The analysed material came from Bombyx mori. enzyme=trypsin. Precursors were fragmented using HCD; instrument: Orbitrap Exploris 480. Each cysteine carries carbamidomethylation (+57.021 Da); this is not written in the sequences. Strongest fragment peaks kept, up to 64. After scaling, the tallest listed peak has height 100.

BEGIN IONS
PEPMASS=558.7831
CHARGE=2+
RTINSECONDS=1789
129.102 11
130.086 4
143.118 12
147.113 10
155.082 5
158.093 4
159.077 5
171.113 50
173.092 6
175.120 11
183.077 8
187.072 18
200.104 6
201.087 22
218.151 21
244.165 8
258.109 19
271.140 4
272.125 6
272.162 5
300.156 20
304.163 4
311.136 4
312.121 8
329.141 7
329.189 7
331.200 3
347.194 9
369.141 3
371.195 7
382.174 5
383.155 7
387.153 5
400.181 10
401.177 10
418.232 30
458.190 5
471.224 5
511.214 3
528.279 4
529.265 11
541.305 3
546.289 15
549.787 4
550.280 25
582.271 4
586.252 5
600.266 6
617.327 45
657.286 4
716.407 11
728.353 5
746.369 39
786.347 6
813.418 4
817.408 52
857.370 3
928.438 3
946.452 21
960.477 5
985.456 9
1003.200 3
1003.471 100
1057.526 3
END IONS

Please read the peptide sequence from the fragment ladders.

The precursor m/z of 558.7831 at charge 2+ translates to a neutral mass of 1115.552 Da.

y series, C-terminal end first, starting from the mass of water plus a proton (19.018):
y1 147.113: +128.095 = K
y2 218.151: +71.038 = A
y3 347.194: +129.043 = E
y4 418.232: +71.038 = A
y5 546.289: +128.057 = Q
y6 617.327: +71.038 = A
y7 746.369: +129.042 = E
y8 817.408: +71.039 = A
y9 946.452: +129.044 = E
y10 1003.471: +57.019 = G
Delta (MH+ - last y): 113.09 = L/I

Starting from a proton (1.007), the b series reads from the N-terminus:
b2 171.113: +170.106 = possibly A + V, or G + L/I
b3 300.156: +129.043 = E
b4 371.195: +71.039 = A

The assignment is IGEAEAQAEAK, and calculation gives its mass as 1115.546 Da. The ladders do not distinguish L from I.

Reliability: near certain, 99%
Interpreted peaks: 129.102 -> y1-H2O, 130.086 -> y1-NH3, 143.118 -> a2, 147.113 -> y1, 159.077 -> GE-CO internal, 171.113 -> b2, 173.092 -> EA-CO internal, 183.077 -> EA-H2O internal, 187.072 -> GE internal, 200.104 -> AQ internal, 201.087 -> EA internal, 218.151 -> y2, 258.109 -> GEA internal, 271.140 -> AQA internal, 272.125 -> AEA internal, 272.162 -> a3, 300.156 -> b3, 347.194 -> y3, 371.195 -> b4, 387.153 -> GEAE internal, 400.181 -> AEAQ internal, 418.232 -> y4, 528.279 -> y5-H2O, 529.265 -> y5-NH3, 546.289 -> y5, 617.327 -> y6, 728.353 -> y7-H2O, 746.369 -> y7, 817.408 -> y8, 928.438 -> y9-H2O, 946.452 -> y9, 985.456 -> y10-H2O, 1003.471 -> y10